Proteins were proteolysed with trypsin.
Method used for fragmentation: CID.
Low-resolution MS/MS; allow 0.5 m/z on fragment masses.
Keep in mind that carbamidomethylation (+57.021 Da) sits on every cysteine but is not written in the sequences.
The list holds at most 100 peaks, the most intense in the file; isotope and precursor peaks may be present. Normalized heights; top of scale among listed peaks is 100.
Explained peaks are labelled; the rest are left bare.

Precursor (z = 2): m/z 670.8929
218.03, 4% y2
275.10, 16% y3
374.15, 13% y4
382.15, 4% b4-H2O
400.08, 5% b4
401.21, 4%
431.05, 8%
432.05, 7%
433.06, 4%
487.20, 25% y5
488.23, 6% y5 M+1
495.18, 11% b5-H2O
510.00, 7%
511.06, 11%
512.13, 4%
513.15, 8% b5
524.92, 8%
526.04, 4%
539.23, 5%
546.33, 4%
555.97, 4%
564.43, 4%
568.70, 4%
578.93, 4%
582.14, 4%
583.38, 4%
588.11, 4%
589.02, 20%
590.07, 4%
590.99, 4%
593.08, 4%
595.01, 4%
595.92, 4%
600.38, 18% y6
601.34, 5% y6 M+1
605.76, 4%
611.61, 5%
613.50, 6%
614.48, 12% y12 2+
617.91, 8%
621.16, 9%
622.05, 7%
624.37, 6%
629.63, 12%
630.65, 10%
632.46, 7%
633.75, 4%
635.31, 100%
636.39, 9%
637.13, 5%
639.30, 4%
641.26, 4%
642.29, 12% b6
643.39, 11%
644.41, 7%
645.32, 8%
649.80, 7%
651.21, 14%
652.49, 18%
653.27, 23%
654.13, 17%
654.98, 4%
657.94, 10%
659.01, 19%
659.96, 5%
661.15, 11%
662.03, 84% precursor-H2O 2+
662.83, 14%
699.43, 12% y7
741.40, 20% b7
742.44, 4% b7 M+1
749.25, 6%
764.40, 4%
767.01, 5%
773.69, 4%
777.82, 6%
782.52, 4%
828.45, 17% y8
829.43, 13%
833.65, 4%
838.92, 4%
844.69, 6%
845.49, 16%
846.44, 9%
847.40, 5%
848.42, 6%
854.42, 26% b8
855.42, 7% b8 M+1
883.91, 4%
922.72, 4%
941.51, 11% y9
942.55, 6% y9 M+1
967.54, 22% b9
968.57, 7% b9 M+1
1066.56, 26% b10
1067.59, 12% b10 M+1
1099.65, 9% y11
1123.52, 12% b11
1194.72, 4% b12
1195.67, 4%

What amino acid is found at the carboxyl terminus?
Lysine [K].

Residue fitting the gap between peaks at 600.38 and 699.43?
The spacing of 99.05 matches valine (V), whose residue mass is 99.07.

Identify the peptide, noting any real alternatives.
[Acetyl]-AQGTLEVLLVGAK
Probability correct: 99%

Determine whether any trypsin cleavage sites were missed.
No missed cleavages.

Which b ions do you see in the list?
b4, b5, b6, b7, b8, b9, b10, b11 and b12.

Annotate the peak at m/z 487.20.
Identity of m/z 487.20: y5 - the last 5 residues (LVGAK), charge 1+.

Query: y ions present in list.
y2, y3, y4, y5, y6, y7, y8, y9, y11 and y12.